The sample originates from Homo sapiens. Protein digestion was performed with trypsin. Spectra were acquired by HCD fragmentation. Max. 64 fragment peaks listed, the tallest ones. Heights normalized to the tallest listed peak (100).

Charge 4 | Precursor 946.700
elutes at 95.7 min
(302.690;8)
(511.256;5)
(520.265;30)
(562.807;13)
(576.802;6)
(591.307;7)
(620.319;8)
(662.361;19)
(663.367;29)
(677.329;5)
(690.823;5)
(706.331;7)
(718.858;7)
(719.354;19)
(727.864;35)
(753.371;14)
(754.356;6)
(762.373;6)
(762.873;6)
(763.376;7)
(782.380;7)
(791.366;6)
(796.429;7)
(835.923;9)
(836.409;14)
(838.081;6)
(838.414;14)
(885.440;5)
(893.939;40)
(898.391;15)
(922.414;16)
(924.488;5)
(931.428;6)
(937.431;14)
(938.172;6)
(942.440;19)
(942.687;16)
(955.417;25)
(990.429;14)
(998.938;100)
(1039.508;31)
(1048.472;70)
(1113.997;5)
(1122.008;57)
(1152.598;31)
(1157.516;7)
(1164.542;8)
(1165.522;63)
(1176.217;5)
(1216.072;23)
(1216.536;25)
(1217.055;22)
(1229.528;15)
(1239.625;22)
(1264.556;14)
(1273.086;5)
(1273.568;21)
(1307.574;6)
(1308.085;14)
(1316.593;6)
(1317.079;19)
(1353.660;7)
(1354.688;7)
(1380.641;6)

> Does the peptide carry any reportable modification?
No reportable modification.

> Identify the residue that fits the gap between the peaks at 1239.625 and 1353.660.
Peak-to-peak difference 114.035; matches asparagine (N), residue mass 114.043.

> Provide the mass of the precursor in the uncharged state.
Computed: 3782.771 Da. Method: (m/z − 1.00728) × 4.

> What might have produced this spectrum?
{"SGIGDRPLQDLSNTSFVSNNTAESENKSEDLSSER": "confident"}

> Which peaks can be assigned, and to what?
- b10-18^2, 511.256
- b10^2, 520.265
- b11^2, 576.802
- y5, 591.307
- b12^2, 620.319
- b13^2, 677.329
- y12^2, 690.823
- y6, 706.331
- b14-18^2, 718.858
- b14-17^2, 719.354
- b14^2, 727.864
- b15-18^2, 762.373
- b15-17^2, 762.873
- b15-17^2 13C, 763.376
- b8, 796.429
- b16-18^2, 835.923
- b16-17^2, 836.409
- b17-18^2, 885.440
- y16^2, 898.391
- y8, 922.414
- b9, 924.488
- parent-17^4, 942.440
- parent-17^4 13C, 942.687
- y17^2, 955.417
- y18-17^2, 990.429
- y18^2, 998.938
- b10, 1039.508
- y19^2, 1048.472
- y20^2, 1122.008
- b11, 1152.598
- y10, 1164.542
- y21^2, 1165.522
- y32^3, 1176.217
- b12, 1239.625
- y23-17^2, 1264.556
- y23^2, 1273.086
- y24-18^2, 1307.574
- y24-17^2, 1308.085
- y24^2, 1316.593
- b13, 1353.660
- y12, 1380.641

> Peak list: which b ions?
b8, b9, b10, b11, b12, b13 and b14.

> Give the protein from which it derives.
Shugoshin 2 (SGO2, Q562F6), residues 1208 to 1242.